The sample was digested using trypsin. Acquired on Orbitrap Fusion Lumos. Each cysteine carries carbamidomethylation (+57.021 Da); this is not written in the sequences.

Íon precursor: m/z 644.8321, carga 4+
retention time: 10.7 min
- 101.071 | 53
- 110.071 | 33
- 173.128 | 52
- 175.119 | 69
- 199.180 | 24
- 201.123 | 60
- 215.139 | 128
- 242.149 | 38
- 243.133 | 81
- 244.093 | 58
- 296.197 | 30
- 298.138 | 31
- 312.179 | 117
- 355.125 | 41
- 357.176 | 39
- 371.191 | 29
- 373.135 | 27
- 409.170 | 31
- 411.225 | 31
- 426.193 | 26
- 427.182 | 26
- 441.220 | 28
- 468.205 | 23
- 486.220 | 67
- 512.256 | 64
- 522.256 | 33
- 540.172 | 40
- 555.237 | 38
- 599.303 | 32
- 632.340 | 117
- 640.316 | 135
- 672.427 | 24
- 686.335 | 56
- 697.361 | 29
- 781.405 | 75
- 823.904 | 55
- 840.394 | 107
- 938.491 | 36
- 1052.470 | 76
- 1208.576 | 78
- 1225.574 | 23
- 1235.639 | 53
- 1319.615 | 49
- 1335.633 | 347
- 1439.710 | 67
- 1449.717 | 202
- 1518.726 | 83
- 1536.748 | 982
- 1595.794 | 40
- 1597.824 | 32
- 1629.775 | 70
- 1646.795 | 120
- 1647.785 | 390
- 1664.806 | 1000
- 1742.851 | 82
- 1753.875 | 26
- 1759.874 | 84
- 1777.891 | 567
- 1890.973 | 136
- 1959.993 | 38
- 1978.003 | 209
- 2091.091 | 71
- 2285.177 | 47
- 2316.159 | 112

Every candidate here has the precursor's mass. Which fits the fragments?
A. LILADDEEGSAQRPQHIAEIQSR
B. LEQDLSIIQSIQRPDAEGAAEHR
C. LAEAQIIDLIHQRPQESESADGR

Answer B: LEQDLSIIQSIQRPDAEGAAEHR.

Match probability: 99%
What each peak is: 1664.806 is y15 | 1536.748 is y14 | 1777.891 is y16 | 1647.785 is y15-NH3 | 1978.003 is y18 | 1449.717 is y13 | 1890.973 is y17 | 640.316 is y6 | 215.139 is a2 | 1646.795 is y15-H2O | 312.179 is y2 | 2316.159 is y21-H2O | 840.394 is y8 | 1759.874 is y16-H2O | 1518.726 is y14-H2O | 243.133 is b2 | 1208.576 is y11 | 1052.470 is y10 | 781.405 is b7-H2O | 2091.091 is y19 | 175.119 is y1 | 486.220 is b4 | 512.256 is y4 | 201.123 is LS internal | 244.093 is QD internal | 686.335 is b6 | 823.904 is y15-H2O++ | 101.071 is imm Q | 173.128 is LS-CO internal | 1319.615 is y12-NH3 | 355.125 is EQD-H2O internal | 357.176 is QDL internal | 242.149 is IQ internal | 1959.993 is y18-H2O | 110.071 is imm H | 599.303 is b5 | 371.191 is b3 | 441.220 is y3 | 373.135 is EQD internal | 468.205 is b4-H2O